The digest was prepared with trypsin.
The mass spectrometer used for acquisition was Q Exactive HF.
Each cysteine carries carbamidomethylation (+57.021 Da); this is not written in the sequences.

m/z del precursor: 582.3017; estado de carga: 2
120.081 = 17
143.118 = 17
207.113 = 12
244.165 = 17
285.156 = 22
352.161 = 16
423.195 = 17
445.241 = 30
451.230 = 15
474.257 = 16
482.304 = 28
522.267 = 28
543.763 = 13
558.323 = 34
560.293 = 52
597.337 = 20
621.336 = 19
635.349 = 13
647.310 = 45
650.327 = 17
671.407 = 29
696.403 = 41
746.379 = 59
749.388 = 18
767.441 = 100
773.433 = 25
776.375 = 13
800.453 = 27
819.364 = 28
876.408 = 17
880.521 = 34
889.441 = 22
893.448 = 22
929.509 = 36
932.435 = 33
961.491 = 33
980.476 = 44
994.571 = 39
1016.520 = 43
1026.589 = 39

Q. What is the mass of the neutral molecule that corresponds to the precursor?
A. 1162.589 Da, found by subtracting 1.00728 from the m/z and multiplying the difference by 2.

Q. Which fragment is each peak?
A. y(2) +PK at 244.165, y(4) +SN at 445.241, y(5) +I at 558.323, y(6) +L at 671.407, y(7) +E at 800.453, y(9) +SE at 1016.520, a(2) at 207.113, immonium F at 120.081

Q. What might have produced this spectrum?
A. FSEELISNPK (very strong)

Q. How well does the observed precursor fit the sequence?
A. The expected m/z is 582.3008, making the error +1.6 ppm.

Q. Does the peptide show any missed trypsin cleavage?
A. There are none.

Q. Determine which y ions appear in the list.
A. y2, y4, y5, y6, y7 and y9.

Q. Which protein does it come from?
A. Uncharacterized protein (PPAR00522_LOCUS4464, A0A7S0UTQ1, Polytomella parva), residues 274 to 283 (shared; other genes: 1).